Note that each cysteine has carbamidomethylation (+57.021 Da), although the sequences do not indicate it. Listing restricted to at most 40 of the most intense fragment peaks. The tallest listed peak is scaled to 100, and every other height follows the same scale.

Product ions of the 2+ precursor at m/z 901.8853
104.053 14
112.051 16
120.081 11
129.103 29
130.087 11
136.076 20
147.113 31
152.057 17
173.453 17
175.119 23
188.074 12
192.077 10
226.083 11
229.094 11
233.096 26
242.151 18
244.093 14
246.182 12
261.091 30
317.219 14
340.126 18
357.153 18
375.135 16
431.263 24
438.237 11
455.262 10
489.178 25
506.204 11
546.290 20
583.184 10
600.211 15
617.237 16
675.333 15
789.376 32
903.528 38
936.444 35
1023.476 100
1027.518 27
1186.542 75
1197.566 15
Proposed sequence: MENNQYSFNEDNAVK [0.99]
Monoisotopic mass: 1801.7577 Da; Explained intensity: 71%; Backbone bonds with an ion: 13 of 14
Assignments: immonium M (104.053) | immonium F (120.081) | y1-H2O (129.103) | y1-NH3 (130.087) | immonium Y (136.076) | y1 (147.113) | internal-EN-H2O (226.083) | internal-NN (229.094) | a2 (233.096) | internal-EN (244.093) | y2 (246.182) | b2 (261.091) | y3 (317.219) | internal-NNQ (357.153) | b3 (375.135) | y4 (431.263) | b4 (489.178) | y5 (546.290) | b5-NH3 (600.211) | b5 (617.237) | y6 (675.333) | y7 (789.376) | y8 (936.444) | y9 (1023.476) | y10 (1186.542)

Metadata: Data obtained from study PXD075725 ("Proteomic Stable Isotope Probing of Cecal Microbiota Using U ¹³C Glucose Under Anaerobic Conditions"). Protease: trypsin. The fragmentation method was HCD, and the measurements were made on Orbitrap Fusion Lumos.